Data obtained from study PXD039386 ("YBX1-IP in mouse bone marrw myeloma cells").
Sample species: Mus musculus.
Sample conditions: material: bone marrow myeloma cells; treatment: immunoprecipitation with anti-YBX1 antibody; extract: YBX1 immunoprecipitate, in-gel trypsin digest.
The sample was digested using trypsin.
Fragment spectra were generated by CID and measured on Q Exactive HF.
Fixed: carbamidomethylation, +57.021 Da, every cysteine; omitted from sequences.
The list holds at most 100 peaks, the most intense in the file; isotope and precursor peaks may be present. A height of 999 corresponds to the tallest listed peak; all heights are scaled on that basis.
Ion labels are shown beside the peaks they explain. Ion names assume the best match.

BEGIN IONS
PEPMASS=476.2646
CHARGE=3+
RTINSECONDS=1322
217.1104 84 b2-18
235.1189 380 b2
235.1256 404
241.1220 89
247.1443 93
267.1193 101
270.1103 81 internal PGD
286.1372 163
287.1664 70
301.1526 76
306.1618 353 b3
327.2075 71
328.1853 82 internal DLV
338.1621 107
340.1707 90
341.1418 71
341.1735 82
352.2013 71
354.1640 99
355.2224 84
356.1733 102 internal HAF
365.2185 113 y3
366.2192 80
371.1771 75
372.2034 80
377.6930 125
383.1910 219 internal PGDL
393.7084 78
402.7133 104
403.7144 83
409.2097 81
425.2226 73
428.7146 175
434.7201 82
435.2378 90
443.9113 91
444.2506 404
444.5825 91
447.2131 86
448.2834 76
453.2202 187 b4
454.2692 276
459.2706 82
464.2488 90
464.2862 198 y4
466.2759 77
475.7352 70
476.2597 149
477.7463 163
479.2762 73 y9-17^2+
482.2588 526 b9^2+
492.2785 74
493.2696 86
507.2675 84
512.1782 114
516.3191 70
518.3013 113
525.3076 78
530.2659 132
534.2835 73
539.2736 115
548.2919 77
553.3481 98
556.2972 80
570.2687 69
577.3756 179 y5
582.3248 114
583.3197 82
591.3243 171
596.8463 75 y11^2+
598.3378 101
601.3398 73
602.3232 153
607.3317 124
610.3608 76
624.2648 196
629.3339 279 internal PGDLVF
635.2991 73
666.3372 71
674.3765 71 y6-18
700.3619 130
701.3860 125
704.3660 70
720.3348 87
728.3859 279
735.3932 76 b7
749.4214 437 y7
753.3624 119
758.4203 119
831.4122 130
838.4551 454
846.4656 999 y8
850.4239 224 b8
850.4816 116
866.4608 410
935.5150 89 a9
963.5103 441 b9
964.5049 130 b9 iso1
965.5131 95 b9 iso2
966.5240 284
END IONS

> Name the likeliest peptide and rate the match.
#1 PHAFKPGDLVFAK | 0.99